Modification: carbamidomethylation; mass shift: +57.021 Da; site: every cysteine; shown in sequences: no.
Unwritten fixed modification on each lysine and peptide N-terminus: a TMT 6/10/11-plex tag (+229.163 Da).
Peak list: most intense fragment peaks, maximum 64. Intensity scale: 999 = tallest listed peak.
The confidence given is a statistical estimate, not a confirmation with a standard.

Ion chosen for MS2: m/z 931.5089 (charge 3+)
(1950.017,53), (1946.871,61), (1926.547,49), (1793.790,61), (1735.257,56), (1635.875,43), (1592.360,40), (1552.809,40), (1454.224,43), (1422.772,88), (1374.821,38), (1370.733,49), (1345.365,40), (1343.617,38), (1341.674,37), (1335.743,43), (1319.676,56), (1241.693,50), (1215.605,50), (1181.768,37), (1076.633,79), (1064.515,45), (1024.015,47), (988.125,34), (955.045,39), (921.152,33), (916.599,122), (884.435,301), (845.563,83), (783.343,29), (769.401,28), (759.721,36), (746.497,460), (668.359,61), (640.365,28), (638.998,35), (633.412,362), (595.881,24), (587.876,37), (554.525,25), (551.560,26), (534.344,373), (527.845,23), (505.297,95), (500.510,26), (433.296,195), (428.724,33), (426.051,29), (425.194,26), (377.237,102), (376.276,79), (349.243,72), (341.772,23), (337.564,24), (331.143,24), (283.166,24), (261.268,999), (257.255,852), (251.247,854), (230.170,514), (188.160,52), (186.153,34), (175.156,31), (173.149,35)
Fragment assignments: y1+ +K at 376.276; y2+ +G at 433.296; y3+ +T at 534.344; y4+ +V at 633.412; y5+ +I at 746.497; y6+ +V at 845.563; y7+ +A at 916.599; y8+ +C at 1076.633; y11+ +TGT at 1335.743; y12+ +S at 1422.772; y14++ +KE at 955.045; b1+ +F at 377.237; b2+ +Q at 505.297; b3+ +Y at 668.359; b4+ +T at 769.401; b5+ +D at 884.435; b6+ +K at 1241.693; b7+ +E at 1370.733; b14++ at 1024.015; a1+ at 349.243; a3+ at 640.365; CAV internal at 331.143; intact tag at 230.170
Peptide: FQYTDKESTGTCAVIVTGK (very high)
Calculated monoisotopic mass: 2791.5035 Da; Matched intensity: 44%; Taxon: Mytilus galloprovincialis; Order not shown by the fragments: T9-T11

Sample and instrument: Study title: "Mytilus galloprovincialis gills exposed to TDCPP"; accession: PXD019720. Taxonomy: Mytilus galloprovincialis. The sample: run type: fraction series; material: gills; mixed conditions: control, solvent control (acetone) and TDCPP 10 µg/L at 7 and 28 days; extract: high pH reversed-phase peptide fraction; fraction: fraction 6. Peptides were produced with trypsin as the protease. Spectra were acquired on LTQ Orbitrap Elite.